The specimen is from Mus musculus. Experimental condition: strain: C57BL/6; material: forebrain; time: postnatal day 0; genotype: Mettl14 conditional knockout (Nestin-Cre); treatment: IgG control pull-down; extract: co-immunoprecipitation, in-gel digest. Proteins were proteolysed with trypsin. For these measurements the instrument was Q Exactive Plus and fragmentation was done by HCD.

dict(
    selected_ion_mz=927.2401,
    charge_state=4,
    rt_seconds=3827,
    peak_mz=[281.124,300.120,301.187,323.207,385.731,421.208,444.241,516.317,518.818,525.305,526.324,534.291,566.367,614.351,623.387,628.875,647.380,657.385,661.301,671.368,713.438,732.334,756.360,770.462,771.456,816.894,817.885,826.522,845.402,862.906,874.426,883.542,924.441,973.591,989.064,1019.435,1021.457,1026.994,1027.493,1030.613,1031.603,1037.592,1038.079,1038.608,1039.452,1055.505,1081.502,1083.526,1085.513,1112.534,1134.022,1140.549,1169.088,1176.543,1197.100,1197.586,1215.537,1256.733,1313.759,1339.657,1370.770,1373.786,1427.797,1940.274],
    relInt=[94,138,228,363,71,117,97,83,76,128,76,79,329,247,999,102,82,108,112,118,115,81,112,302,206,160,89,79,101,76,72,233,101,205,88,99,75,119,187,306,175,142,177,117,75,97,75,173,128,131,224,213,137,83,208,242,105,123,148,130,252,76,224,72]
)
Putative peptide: VDKTVAPSTC[Carbamidomethyl]SKPTC[Carbamidomethyl]PPPELLGGPSVFIFPPKPK[Carbamidomethyl] (30%)
Observed mass: 3704.931 Da
Peak assignments:
y2 301.187
y5 623.387
y6 770.462
y6++ 385.731
y7 883.542
y8 1030.613
y11 1313.759
y11++ 657.385
y12 1370.770
y13 1427.797
y18++ 989.064
y19++ 1037.592
b4 444.241
b6 614.351
b15++ 816.894
b19++ 1026.994
b20++ 1083.526
b23++ 1197.100
b5-H2O 525.305
int PPK 323.207
int PPPE 421.208
int PPPEL 534.291
int PPPELL 647.380
int PSTC[Carbamidomethyl]SK 661.301
b19++ isotope 1027.493